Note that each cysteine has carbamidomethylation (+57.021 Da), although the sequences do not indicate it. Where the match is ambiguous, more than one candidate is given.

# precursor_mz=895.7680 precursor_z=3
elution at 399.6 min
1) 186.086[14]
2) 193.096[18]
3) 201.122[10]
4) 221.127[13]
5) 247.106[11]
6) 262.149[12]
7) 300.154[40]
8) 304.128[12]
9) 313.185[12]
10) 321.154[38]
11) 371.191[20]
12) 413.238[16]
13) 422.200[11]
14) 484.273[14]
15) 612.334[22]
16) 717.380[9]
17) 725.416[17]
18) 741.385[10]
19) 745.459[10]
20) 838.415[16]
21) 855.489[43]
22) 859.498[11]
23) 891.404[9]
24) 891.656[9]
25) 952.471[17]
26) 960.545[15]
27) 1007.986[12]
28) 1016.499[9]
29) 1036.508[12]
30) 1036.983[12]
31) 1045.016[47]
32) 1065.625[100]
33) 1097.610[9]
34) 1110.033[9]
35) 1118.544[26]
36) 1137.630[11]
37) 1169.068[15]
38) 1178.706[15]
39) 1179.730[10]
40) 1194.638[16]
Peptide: GAGYTFGQDISETFNHTNGLTLVSR, probability 0.99
Precursor error: -0.3 ppm
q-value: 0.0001
Protein match: Serine/threonine-protein phosphatase (TRIADDRAFT_63380, B3S653)
Order taken from the database: G1-G3, D9-I10, S11-N15, G19-V23, S24-R25
What each peak is: b3 at 186.086, y2 at 262.149, y7 at 745.459, y15 2+ at 838.415, y8 at 859.498, y17 2+ at 952.471, y9 at 960.545, y18-NH3 2+ at 1007.986, y18 2+ at 1016.499, y19-NH3 2+ at 1036.508, y19 2+ at 1045.016, y10 at 1097.610, y20-NH3 2+ at 1110.033, y20 2+ at 1118.544, y21 2+ at 1169.068

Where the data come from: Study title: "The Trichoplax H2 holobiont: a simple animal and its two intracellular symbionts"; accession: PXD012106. The sample material stems from Trichoplax sp. H2. Sample conditions: material: whole animals. For digestion, trypsin was used. The mass spectrometer used was Q Exactive, with HCD as the fragmentation method.